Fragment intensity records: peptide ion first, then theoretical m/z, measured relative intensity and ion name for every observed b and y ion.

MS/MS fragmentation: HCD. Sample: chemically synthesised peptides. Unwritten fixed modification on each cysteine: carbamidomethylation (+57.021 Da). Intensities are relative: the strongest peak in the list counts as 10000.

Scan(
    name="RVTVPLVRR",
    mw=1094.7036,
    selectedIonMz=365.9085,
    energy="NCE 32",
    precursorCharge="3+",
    ms2=[(166.1137, 130, "y2^2"), (175.1190, 7246, "y1"), (215.6479, 613, "y3^2"), (256.1768, 1531, "b2"), (277.1765, 487, "b5^2"), (320.7163, 6265, "y5^2"), (331.2201, 822, "y2"), (357.2245, 7012, "b3"), (370.2505, 1109, "y6^2"), (420.7743, 2013, "y7^2"), (430.2885, 1909, "y3"), (456.2929, 10000, "b4"), (461.3033, 1509, "b8^2"), (470.3085, 6709, "y8^2"), (543.3726, 972, "y4"), (553.3456, 132, "b5"), (640.4253, 3271, "y5"), (666.4297, 1450, "b6"), (739.4937, 260, "y6"), (765.4981, 768, "b7"), (840.5414, 344, "y7")]
)

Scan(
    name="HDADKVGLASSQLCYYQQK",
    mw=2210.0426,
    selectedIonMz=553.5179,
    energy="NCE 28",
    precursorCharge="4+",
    ms2=[(147.1128, 2340, "y1"), (253.0931, 389, "b2"), (275.1714, 746, "y2"), (403.2299, 726, "y3"), (418.7167, 408, "b8^2"), (439.1572, 487, "b4"), (445.1973, 2306, "y6^2"), (497.7513, 529, "b10^2"), (501.7393, 479, "y7^2"), (541.2673, 4045, "b11^2"), (566.2933, 5630, "y4"), (605.2966, 9785, "b12^2"), (661.8386, 3113, "b13^2"), (666.3206, 709, "b6"), (729.3566, 10000, "y5"), (741.8539, 1370, "b14^2"), (889.3873, 7373, "y6"), (907.4632, 531, "b9"), (1002.4713, 1417, "y7")]
)

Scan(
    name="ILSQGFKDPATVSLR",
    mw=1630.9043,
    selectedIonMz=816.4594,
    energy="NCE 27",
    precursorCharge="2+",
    ms2=[(175.1190, 1243, "y1"), (227.1754, 1299, "b2"), (375.2350, 482, "y3"), (646.3559, 530, "b6"), (659.8593, 1871, "y12^2"), (703.3754, 9565, "y13^2"), (743.4410, 10000, "y7"), (759.9174, 2247, "y14^2"), (774.4509, 423, "b7"), (858.4680, 4106, "y8"), (889.4778, 5713, "b8"), (986.5629, 2834, "y9"), (1133.6313, 1029, "y10"), (1190.6528, 2571, "y11"), (1405.7434, 481, "y13")]
)

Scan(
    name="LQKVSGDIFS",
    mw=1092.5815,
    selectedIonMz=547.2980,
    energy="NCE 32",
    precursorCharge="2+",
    ms2=[(106.0499, 1525, "y1"), (242.1499, 3154, "b2"), (253.1183, 7881, "y2"), (364.7005, 1858, "b7^2"), (370.2449, 813, "b3"), (421.2425, 462, "b8^2"), (469.3133, 2145, "b4"), (556.3453, 607, "b5"), (613.3668, 357, "b6"), (728.3937, 8447, "b7"), (841.4778, 10000, "b8"), (852.4462, 2374, "y8"), (980.5048, 424, "y9"), (988.5462, 345, "b9")]
)

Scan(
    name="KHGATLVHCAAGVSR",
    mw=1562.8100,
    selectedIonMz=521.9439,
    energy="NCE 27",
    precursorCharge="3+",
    ms2=[(175.1190, 865, "y1"), (266.1612, 810, "b2"), (418.2408, 1153, "y4"), (422.7430, 939, "b8^2"), (429.2060, 3084, "y8^2"), (478.7402, 698, "y9^2"), (489.2780, 1798, "y5"), (502.7584, 983, "b9^2"), (538.2769, 1054, "b10^2"), (560.3151, 2104, "y6"), (585.8060, 733, "y11^2"), (621.3246, 1205, "y12^2"), (649.8353, 10000, "y13^2"), (707.4199, 1841, "b7"), (718.3648, 8173, "y14^2"), (720.3458, 4415, "y7"), (857.4047, 1529, "y8")]
)

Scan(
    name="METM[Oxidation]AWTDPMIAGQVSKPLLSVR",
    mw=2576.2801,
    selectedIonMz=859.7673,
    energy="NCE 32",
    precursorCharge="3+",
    ms2=[(175.1190, 2194, "y1"), (261.0904, 3591, "b2"), (274.1874, 497, "y2"), (361.2194, 1289, "y3"), (362.1380, 3591, "b3"), (474.3035, 736, "y4"), (509.1734, 907, "b4"), (580.2106, 854, "b5"), (627.8801, 2030, "y12^2"), (684.4403, 7637, "y6"), (798.4687, 10000, "y15^2"), (812.5353, 1353, "y7"), (855.9822, 1854, "y16^2"), (899.5673, 5435, "y8"), (906.5060, 3608, "y17^2"), (998.6357, 3074, "y9"), (999.5457, 2073, "y18^2"), (1035.0642, 2356, "y19^2"), (1126.6942, 1166, "y10"), (1159.1058, 1437, "y21^2"), (1183.7157, 5347, "y11"), (1254.7528, 6128, "y12"), (1367.8369, 1350, "y13"), (1595.9302, 1417, "y15")]
)

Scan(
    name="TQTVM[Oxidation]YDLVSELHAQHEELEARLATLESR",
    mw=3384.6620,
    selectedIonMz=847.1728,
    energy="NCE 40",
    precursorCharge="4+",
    ms2=[(175.1190, 6323, "y1"), (230.1135, 10000, "b2"), (262.1510, 9585, "y2"), (331.1612, 2957, "b3"), (504.2776, 754, "y4"), (508.7960, 2866, "y9^2"), (605.3253, 1704, "y5"), (618.3219, 927, "y16^3"), (629.8593, 1007, "y11^2"), (664.0082, 2974, "y17^3"), (676.3624, 984, "y6"), (694.3806, 1824, "y12^2"), (758.9019, 2119, "y13^2"), (789.4465, 1109, "y7"), (827.4314, 4126, "y14^2"), (891.4607, 3054, "y15^2"), (926.9792, 5757, "y16^2"), (995.5087, 6533, "y17^2"), (1016.5847, 1136, "y9"), (1052.0507, 3506, "y18^2"), (1116.5720, 1873, "y19^2"), (1160.0880, 5498, "y20^2"), (1209.6222, 2068, "y21^2"), (1323.6777, 1075, "y23^2")]
)

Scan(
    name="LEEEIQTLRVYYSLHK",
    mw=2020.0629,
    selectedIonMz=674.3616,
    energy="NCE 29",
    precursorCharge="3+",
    ms2=[(147.1128, 952, "y1"), (243.1339, 2788, "b2"), (284.1717, 868, "y2"), (372.1765, 500, "b3"), (397.2558, 217, "y3"), (484.2878, 182, "y4"), (501.2191, 378, "b4"), (533.2957, 179, "y8^2"), (589.8376, 152, "y9^2"), (640.3615, 801, "y10^2"), (647.3511, 302, "y5"), (704.3908, 1783, "y11^2"), (760.9328, 1786, "y12^2"), (810.4145, 206, "y6"), (825.4541, 2603, "y13^2"), (889.9754, 10000, "y14^2"), (954.4967, 3696, "y15^2")]
)

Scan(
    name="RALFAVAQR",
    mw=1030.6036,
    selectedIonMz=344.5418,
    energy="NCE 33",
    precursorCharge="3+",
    ms2=[(175.1190, 6279, "y1"), (228.1455, 927, "b2"), (303.1775, 1846, "y2"), (341.2296, 4443, "b3"), (374.2146, 10000, "y3"), (473.2831, 4722, "y4"), (488.2980, 6362, "b4"), (544.3202, 2025, "y5"), (559.3351, 6025, "b5"), (658.4035, 338, "b6")]
)

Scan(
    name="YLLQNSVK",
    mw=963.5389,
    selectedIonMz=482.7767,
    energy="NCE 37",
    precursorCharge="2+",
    ms2=[(147.1128, 6064, "y1"), (246.1812, 806, "y2"), (277.1547, 2952, "b2"), (333.2133, 938, "y3"), (447.2562, 3291, "y4"), (575.3148, 3306, "y5"), (688.3988, 10000, "y6"), (801.4828, 2888, "y7")]
)

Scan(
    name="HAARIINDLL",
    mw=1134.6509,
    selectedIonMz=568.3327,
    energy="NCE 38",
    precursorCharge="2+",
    ms2=[(132.1019, 3186, "y1"), (209.1033, 2842, "b2"), (245.1860, 1146, "y2"), (331.7085, 855, "b6^2"), (388.7299, 665, "b7^2"), (436.2415, 679, "b4"), (446.2434, 10000, "b8^2"), (662.4097, 556, "b6"), (776.4526, 998, "b7"), (891.4796, 5913, "b8"), (927.5622, 1113, "y8"), (998.5993, 2279, "y9")]
)